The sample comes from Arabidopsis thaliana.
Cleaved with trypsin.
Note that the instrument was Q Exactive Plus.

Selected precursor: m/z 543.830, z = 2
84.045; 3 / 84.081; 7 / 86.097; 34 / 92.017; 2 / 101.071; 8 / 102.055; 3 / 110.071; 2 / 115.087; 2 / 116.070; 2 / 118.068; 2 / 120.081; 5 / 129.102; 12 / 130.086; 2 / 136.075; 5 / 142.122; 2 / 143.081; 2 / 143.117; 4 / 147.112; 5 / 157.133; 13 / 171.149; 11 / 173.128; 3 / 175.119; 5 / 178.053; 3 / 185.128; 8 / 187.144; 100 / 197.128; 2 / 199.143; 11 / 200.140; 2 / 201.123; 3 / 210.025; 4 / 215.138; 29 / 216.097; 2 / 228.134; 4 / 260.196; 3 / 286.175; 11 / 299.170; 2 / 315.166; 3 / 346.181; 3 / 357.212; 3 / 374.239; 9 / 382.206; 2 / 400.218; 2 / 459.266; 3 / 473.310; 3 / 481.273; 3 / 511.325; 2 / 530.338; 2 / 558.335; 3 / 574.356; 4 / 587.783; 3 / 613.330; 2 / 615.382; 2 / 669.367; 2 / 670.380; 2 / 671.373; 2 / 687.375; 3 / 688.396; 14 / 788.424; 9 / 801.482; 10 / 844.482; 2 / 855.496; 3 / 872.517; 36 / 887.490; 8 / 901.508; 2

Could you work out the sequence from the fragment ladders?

The 2+ precursor at m/z 543.830 corresponds to a neutral mass of 1085.645 Da.

The y-ion series, read from the C-terminus, with a start of 19.018 (water plus a proton):
y1 147.112: +128.094 = K
y2 260.196: +113.084 = L/I
y3 374.239: +114.043 = N
y4 473.310: +99.071 = V
y5 574.356: +101.046 = T
y6 688.396: +114.040 = N
y7 801.482: +113.086 = L/I
y8 872.517: +71.035 = A
Gap from the last y ion to MH+: 214.14 = a gap that fits L/I + T (order open)

Series: b; read from: N-terminus; start: a proton (1.007):
b2 215.138: +214.131 = a gap that fits L/I + T (order open)
b3 286.175: +71.037 = A

Result: <214.131>ALNTVNLK, incomplete where a mass is shown. Each L may be isoleucine.

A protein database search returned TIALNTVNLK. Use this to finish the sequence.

- TI: calculated 214.132, observed 214.131
Its calculated mass is 1085.644 Da, and the precursor gives 1085.645.

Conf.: almost certain, 99%
Fragment annotation:
a2	187.144
y8	872.517
Imm-L/I	86.097
b2	215.138
y6	688.396
IA-CO internal	157.133
y1-H2O	129.102
b3	286.175
y7	801.482
y3	374.239
IA internal	185.128
Imm-K-NH3	84.081
y1	147.112
y5	574.356
LN internal	228.134
y4	473.310
TV internal	201.123
TV-CO internal	173.128
y8-NH3	855.496
NTV internal	315.166
y3-NH3	357.212
y2	260.196
y1-NH3	130.086
y6-NH3	671.373
ALNT internal	400.218
ALN internal	299.170
NT internal	216.097
y6-H2O	670.380
b2-H2O	197.128
LN-CO internal	200.140
Likely co-fragmented peptide: VVVTEVLGGGR (2+), giving y1 175.119, b2 199.143, y4 346.181, y5 459.266, y6 558.335, y7 687.375, y8 788.424, y9 887.490